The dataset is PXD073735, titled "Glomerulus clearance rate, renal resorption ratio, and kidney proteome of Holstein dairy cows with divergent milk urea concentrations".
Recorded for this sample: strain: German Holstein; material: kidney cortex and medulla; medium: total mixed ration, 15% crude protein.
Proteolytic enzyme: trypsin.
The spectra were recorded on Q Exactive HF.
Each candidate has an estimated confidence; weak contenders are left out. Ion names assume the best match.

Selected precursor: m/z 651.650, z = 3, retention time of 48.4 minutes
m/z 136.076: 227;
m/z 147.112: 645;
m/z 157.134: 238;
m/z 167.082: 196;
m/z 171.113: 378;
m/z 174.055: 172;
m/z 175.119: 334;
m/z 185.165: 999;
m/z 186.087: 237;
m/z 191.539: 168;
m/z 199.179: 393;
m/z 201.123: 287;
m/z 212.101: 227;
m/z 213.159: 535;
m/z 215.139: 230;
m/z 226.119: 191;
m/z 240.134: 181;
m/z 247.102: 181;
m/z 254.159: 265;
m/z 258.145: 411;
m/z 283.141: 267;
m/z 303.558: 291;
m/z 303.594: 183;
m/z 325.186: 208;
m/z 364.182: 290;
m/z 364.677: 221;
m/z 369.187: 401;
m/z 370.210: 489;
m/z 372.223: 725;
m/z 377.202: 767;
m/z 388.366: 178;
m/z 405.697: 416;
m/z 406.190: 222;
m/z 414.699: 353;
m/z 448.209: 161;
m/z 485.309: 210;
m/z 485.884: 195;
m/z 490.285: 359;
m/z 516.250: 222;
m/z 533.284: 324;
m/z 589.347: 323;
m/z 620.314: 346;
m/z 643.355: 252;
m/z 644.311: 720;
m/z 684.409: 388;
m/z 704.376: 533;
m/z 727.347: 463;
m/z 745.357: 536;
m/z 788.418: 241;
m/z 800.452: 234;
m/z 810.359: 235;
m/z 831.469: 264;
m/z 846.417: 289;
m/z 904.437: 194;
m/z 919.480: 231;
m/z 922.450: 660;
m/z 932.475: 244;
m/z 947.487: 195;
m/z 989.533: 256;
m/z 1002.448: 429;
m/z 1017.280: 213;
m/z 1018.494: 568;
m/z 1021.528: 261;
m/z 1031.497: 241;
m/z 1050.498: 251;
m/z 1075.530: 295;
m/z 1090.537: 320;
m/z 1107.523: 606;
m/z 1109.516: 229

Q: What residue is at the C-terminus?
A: K, lysine.

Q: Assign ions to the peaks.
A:
y1	147.112
y3	377.202
y4	490.285
y5	589.347
y6	704.376
y7	922.450
y8	1050.498
y9	1107.523
b2	254.159
b3	369.187
b4	516.250
b5	644.311
b6	745.357
b7	846.417
b9	1031.497
y2-H2O	258.145
y7-H2O	904.437
b6-H2O	727.347
b6-H2O 2+	364.182
b6-NH3 2+	364.677
b7-H2O 2+	414.699

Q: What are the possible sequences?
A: RPDFQTTGQW[Dioxidation]DVITEK (prob. 90%)